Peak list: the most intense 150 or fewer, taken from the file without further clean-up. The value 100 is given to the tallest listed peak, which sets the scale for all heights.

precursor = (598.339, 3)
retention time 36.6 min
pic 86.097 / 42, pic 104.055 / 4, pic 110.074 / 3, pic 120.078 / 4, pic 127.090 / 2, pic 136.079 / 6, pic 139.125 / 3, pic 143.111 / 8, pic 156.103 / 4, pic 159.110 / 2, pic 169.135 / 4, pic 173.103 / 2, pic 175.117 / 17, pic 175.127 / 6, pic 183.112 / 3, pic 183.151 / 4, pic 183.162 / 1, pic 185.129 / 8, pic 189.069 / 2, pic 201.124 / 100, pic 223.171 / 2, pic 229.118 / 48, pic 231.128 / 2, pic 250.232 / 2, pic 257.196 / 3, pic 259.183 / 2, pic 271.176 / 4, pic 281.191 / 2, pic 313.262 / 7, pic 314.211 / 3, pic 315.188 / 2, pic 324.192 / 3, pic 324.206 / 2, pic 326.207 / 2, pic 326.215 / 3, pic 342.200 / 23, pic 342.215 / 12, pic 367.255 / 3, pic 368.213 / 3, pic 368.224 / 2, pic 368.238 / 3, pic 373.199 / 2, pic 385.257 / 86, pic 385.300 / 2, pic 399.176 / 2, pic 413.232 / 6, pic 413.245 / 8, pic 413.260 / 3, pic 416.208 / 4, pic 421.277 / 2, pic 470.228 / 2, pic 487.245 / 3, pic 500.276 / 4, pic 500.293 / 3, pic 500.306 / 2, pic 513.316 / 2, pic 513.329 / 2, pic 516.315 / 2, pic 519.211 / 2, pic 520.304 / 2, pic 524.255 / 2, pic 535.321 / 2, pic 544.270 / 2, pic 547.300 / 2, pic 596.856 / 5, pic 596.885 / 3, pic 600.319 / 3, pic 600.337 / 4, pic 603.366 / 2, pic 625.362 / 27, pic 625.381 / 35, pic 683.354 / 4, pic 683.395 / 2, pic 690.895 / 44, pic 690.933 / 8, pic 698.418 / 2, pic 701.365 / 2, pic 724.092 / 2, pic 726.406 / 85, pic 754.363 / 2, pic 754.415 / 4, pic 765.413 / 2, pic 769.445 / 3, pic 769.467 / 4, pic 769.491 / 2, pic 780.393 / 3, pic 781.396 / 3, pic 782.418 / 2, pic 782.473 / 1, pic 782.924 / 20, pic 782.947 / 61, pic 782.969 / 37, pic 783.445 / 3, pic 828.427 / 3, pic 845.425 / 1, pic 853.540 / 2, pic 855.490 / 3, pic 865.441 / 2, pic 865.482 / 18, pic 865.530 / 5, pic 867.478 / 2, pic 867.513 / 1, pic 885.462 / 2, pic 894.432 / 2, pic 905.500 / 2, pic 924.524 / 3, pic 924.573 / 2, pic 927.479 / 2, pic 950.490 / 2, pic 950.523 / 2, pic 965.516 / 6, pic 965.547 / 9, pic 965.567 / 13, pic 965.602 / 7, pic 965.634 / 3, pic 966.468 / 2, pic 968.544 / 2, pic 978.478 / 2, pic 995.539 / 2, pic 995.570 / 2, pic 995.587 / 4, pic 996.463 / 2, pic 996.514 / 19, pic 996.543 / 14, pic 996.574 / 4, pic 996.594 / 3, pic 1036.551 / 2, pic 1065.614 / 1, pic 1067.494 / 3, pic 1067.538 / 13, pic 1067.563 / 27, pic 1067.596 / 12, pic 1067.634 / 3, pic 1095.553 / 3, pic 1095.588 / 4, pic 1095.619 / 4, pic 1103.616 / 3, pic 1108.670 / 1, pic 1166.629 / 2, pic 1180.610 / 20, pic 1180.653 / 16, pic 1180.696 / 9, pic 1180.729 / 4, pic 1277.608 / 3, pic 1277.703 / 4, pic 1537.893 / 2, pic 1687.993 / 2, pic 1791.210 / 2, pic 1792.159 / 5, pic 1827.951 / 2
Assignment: DILAMGARPVAVVDPLR - 99%
PTMs: none
Molecular formula: C79H137N23O22S
Calculated mass: 1792.0029 Da
Intensity explained: 53%
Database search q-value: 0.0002
Measured neutral mass: 1791.995 Da
Order not fixed by the main ion series: D1-I2, G6-R8, P9-V10, P15-L16
Marked peaks: Imm-L/I = 86.097; Imm-M = 104.055; y1 = 175.117; internal LA = 185.129; internal MG = 189.069; a2 = 201.124; b2 = 229.118; y2-NH3 = 271.176; a3 = 314.211; b3-H2O = 324.192; b3 = 342.200; y3-NH3 = 368.224; y3 = 385.257; b4 = 413.245; internal MGAR = 416.208; y4 = 500.276; b5 = 544.270; y12^2 = 625.381; y13^2 = 690.895; y6 = 698.418; y14^2 = 726.406; y7 = 769.467; y15^2 = 782.947; y15^2 13C = 783.445; b8 = 828.427; y9 = 965.567; a11 = 1067.596; b11 = 1095.588

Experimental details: The material is from Streptomyces globisporus. Mycelium sonicated in ammonium bicarbonate, TCA/acetone precipitation, DTT reduction, iodoacetamide alkylation, trypsin/LysC digestion; microflow C18 LC (90 min gradient) on a TripleTOF 5600, positive ESI, data-dependent acquisition. Sample details: material: mycelium; setting: rhizosphere isolate of wild medicinal plants; medium: ISP-4 broth; time: 3 days growth; extract: intracellular proteins, tryptic digest. Protease used: trypsin. The instrument used was TripleTOF 5600.